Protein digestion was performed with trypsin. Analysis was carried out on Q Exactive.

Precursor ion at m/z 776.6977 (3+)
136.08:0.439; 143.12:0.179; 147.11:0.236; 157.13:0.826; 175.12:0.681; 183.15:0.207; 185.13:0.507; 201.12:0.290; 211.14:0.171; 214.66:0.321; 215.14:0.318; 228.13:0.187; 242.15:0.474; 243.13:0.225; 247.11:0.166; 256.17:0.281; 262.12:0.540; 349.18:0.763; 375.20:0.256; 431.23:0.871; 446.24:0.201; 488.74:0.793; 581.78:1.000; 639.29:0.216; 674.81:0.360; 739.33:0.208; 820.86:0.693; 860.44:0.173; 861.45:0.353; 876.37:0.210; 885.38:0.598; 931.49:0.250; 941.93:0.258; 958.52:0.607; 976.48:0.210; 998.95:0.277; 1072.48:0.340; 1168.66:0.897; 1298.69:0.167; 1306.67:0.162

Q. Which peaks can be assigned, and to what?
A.
mz,ion
175.12,y1
349.18,y3
861.45,y8
431.23,y8++
976.48,y9
488.74,y9++
581.78,y11++
639.29,y12++
674.81,y13++
739.33,y14++
820.86,y15++
885.38,y16++
941.93,y17++
998.95,y18++
1072.48,y19++
185.13,b2
446.24,b4
876.37,y16-H2O++
157.13,a2
215.14,internal-LE-CO
228.13,internal-NL
243.13,internal-LE
262.12,internal-FN
375.20,internal-IFN
136.08,immonium Y

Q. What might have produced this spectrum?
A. AIFNLEYEAN(+0.98)ADN(+0.98)GRLADSSR
How sure: almost certain

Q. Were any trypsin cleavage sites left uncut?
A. 1 missed, following R15.

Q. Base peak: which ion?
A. Assignment for m/z 581.78: y11++, i.e. the last 11 residues (ADNGRLADSSR), charge 2+.